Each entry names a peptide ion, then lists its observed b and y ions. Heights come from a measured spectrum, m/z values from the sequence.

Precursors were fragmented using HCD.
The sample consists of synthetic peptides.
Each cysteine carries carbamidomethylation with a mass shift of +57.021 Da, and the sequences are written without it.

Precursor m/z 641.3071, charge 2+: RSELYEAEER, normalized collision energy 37
175.119	91	y1+
304.162	100	y2+
373.183	33	b3+
425.209	8	b7++
486.267	16	b4+
504.241	35	y4+
633.284	62	y5+
778.373	81	b6+
796.347	27	y6+
849.410	29	b7+
909.431	35	y7+
978.453	62	b8+
1038.474	24	y8+
1107.495	33	b9+
1125.506	51	y9+

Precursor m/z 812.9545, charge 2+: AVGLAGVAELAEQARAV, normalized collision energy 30
171.113	24	b2+
228.134	49	b3+
341.218	20	b4+
412.255	15	b5+
416.262	15	y4+
469.277	28	b6+
544.320	19	y5+
744.400	35	y7+
857.484	22	y8+
986.527	53	y9+
1057.564	100	y10+
1156.632	27	y11+
1213.654	62	y12+
1284.691	72	y13+

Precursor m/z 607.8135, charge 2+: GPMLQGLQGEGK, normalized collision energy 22
147.113	8	y1+
155.081	17	b2+
204.134	16	y2+
286.122	31	b3+
390.198	28	y4+
399.206	23	b4+
465.256	7	y9++
518.257	9	y5+
527.265	29	b5+
530.776	7	y10++
579.303	23	y11++
688.362	100	y7+
697.370	5	b7+
816.421	60	y8+
825.429	8	b8+
929.505	51	y9+
1011.493	17	b10+
1060.546	18	y10+

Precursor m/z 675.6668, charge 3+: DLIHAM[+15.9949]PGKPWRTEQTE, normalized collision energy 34
148.060	93	y1+
229.118	67	b2+
240.134	7	b4++
249.108	51	y2+
342.202	5	b3+
349.171	8	b6++
426.208	7	b8++
479.261	38	b4+
523.749	30	y8++
550.298	55	b5+
616.307	3	y10++
664.833	17	y11++
697.334	50	b6+
738.351	4	y12++
763.358	8	y6+
773.870	8	y13++
794.387	3	b7+
842.399	24	y14++
851.408	14	b8+
888.946	5	b15++
898.941	8	y15++
949.437	11	y7+
979.503	4	b9+
1046.490	100	y8+
1174.585	3	y9+
1328.659	8	y11+

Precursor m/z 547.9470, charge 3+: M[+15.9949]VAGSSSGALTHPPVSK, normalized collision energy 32
147.113	20	y1+
234.145	19	y2+
247.111	40	b2+
318.148	24	b3+
332.692	3	y6++
430.266	9	y4+
503.788	4	y10++
527.319	100	y5+
590.820	12	y12++
634.336	14	y13++
662.846	37	y14++
664.378	17	y6+
698.365	52	y15++
747.899	4	y16++
765.425	17	y7+
878.509	13	y8+
949.547	4	y9+
1006.568	19	y10+
1093.600	12	y11+
1180.632	3	y12+

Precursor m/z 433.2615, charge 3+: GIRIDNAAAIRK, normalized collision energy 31
147.113	5	y1+
171.113	3	b2+
208.653	2	y3++
244.171	14	y4++
278.166	1	b5++
279.690	17	y5++
303.214	7	y2+
315.208	6	y6++
327.214	6	b3+
335.188	7	b6++
370.706	10	b7++
372.230	2	y7++
406.225	1	b8++
416.298	28	y3+
440.298	2	b4+
487.335	100	y4+
555.325	21	b5+
558.372	65	y5+
564.336	6	y10++
576.336	2	b11++
629.409	8	y6+
669.368	51	b6+
740.405	29	b7+
743.452	1	y7+
811.442	5	b8+
882.479	1	b9+

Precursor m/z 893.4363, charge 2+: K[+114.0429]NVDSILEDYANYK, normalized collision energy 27
147.113	10	y1+
310.176	21	y2+
357.188	28	b2+
424.219	22	y3+
456.257	61	b3+
495.256	24	y4+
571.283	32	b4+
658.315	56	b5+
771.400	37	b6+
773.346	39	y6+
902.389	56	y7+
1013.526	18	b8+
1015.473	100	y8+
1128.557	44	y9+
1215.589	59	y10+
1291.616	10	b10+
1330.616	92	y11+
1362.654	12	b11+
1429.685	72	y12+
1476.697	13	b12+
1543.728	23	y13+
1639.760	6	b13+

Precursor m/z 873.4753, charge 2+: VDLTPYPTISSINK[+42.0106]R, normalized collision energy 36
175.119	8	y1+
215.103	17	b2+
328.187	14	b3+
345.224	2	y2+
429.234	8	b4+
459.267	6	y3+
526.287	2	b5+
529.304	9	y9++
610.835	2	y10++
659.383	11	y5+
746.416	36	y6+
859.500	21	y7+
960.547	17	y8+
1057.600	100	y9+
1220.663	12	y10+
1317.716	83	y11+
1418.764	2	y12+